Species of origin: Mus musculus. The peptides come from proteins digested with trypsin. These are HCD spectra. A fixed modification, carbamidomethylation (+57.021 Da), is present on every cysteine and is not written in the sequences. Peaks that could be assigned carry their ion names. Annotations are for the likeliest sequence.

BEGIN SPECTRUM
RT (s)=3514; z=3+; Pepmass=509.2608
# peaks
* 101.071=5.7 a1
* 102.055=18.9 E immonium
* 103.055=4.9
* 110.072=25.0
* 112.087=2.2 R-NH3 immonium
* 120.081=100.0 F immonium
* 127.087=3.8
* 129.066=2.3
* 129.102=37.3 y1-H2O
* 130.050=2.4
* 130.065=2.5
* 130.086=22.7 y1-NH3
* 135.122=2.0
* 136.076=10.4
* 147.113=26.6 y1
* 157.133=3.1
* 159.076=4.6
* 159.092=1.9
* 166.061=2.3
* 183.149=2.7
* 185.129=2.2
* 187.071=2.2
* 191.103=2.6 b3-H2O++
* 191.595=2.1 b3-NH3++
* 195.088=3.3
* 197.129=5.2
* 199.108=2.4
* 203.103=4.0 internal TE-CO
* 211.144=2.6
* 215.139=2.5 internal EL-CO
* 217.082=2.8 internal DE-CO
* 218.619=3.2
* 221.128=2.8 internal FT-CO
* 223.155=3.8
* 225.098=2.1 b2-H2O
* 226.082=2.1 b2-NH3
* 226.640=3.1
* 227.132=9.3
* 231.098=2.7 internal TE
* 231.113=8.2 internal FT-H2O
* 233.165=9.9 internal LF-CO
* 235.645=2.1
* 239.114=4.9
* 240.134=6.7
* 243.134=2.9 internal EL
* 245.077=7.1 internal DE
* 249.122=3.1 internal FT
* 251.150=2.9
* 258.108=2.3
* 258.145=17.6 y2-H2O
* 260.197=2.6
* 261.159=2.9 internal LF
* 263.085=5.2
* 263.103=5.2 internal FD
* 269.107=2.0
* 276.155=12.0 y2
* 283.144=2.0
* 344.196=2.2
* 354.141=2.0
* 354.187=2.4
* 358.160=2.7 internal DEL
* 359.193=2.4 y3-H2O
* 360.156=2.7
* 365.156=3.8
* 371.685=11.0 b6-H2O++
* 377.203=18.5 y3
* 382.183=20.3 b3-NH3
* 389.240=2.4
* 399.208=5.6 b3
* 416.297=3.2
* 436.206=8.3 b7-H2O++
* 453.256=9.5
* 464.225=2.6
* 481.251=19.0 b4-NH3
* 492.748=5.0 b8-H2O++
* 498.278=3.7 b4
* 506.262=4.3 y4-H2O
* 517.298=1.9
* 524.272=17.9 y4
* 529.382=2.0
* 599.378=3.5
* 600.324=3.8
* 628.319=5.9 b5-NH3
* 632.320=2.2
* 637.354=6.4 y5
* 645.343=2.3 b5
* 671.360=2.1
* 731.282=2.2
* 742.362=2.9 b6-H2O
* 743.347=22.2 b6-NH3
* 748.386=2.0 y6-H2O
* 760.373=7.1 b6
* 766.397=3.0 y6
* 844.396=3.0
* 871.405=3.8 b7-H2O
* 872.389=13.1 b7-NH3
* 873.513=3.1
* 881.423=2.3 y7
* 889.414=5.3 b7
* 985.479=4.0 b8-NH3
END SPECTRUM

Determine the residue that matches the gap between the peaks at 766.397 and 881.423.
The residue matching the gap of 115.026 is aspartate (D), residue mass 115.027.

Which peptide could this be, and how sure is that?
#1 QNRVFDELFTEK [99%]

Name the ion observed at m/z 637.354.
That peak, m/z 637.354, is y5: the last 5 residues (LFTEK), charge 1+.

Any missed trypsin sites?
The enzyme failed to cut after R3, giving a count of 1.

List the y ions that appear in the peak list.
y1, y2, y3, y4, y5, y6 and y7.

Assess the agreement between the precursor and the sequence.
By calculation the m/z is 509.2597, which means an error of +2.2 ppm.